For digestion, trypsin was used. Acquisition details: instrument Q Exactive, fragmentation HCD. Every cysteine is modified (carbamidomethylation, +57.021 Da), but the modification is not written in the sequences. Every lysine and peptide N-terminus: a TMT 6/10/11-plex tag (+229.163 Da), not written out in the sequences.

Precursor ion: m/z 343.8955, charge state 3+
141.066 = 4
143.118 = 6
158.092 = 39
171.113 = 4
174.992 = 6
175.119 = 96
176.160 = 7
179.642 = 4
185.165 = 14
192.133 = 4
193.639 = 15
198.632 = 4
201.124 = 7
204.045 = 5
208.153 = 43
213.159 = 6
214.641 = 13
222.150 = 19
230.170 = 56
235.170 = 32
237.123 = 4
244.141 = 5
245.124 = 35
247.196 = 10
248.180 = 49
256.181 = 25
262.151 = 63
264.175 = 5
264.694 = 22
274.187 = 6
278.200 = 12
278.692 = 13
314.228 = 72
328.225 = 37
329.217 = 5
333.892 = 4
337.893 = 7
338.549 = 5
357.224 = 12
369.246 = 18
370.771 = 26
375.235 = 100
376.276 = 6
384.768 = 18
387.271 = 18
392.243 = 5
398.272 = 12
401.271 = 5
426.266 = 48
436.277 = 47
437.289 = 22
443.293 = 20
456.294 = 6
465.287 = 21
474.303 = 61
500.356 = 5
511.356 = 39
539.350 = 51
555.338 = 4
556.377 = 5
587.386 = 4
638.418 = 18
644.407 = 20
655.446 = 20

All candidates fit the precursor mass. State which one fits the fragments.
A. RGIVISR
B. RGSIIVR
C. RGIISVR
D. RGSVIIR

A fits best.

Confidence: 99%
Labelled peaks: 375.235 y3, 175.119 y1, 262.151 y2, 474.303 y4, 230.170 whole tag, 539.350 b3-NH3, 426.266 b2-NH3, 158.092 y1-NH3, 328.225 b4²⁺, 245.124 y2-NH3, 644.407 y6, 443.293 b2, 655.446 b4, 222.150 b2²⁺, 638.418 b4-NH3, 384.768 b5²⁺, 193.639 b1²⁺, 185.165 internal IV-CO, 278.692 b3²⁺, 357.224 y3-H2O, 201.124 internal IS, 337.893 parent-H2O³⁺, 143.118 internal GI-CO, 456.294 y4-H2O, 213.159 internal IV, 556.377 b3, 244.141 y2-H2O, 171.113 internal GI, 587.386 y5